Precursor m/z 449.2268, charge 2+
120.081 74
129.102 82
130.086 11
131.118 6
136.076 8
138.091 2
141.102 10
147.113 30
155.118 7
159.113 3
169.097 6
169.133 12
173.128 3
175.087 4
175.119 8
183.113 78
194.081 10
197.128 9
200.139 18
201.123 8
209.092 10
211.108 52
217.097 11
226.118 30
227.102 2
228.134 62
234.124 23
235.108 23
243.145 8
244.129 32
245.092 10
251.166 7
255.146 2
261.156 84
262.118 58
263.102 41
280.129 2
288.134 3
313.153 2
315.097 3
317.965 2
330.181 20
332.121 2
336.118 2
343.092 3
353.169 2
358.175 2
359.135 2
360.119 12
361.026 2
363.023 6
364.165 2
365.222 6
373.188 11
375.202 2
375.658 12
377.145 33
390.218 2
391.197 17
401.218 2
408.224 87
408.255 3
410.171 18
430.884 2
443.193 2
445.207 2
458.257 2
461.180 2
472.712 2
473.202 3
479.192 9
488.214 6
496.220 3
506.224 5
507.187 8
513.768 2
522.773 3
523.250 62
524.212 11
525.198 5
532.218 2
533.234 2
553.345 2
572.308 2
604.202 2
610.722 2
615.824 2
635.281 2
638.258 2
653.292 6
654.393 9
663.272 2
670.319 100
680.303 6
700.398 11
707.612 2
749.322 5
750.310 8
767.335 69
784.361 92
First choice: LNFDFNK 99%
Calculated mass: 896.4392 Da
Share of listed intensity explained: 71%
Bond coverage: 6 of 6
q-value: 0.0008
Protein match: Major outer membrane protein (NAMH_1356, B9L5W1)
Neutral mass: 896.439 Da
Order taken from the database: none
Peak identities: y5 at 670.319; y6 at 784.361; y3 at 408.224; y2 at 261.156; y1-18 at 129.102; imm F at 120.081; y6-17 at 767.335; b2 at 228.134; y4 at 523.250; int. NF at 262.118; b2-17 at 211.108; int. FD at 263.102; int. NFD at 377.145; y2-17 at 244.129; y1 at 147.113; int. NF-28 at 234.124; int. FD-28 at 235.108; a2 at 200.139; int. FDF at 410.171; y3-17 at 391.197; y1-17 at 130.086; int. NFDF at 524.212; y2-18 at 243.145; y5-17 at 653.292; y4-17 at 506.224; b4-17 at 473.202; b3-17 at 358.175; b3 at 375.202

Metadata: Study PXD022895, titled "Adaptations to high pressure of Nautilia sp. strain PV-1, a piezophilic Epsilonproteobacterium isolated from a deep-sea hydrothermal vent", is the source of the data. Organism: Nautilia sp. PV-1. The study examines how hydrostatic pressure affects protein expression in a piezophilic, thermophilic, chemolithoautotrophic deep-sea vent bacterium. Cells were grown in a high-pressure continuous culture at high pressure (20 MPa) and low pressure, and in low-pressure batch culture, and compared by label-free spectral-counting proteomics with two biological and two technical replicates. Experimental condition: strain: PV-1; material: cells; genome: NZ_CP026530. The proteins were cleaved with trypsin. Instrument | Q Exactive HF.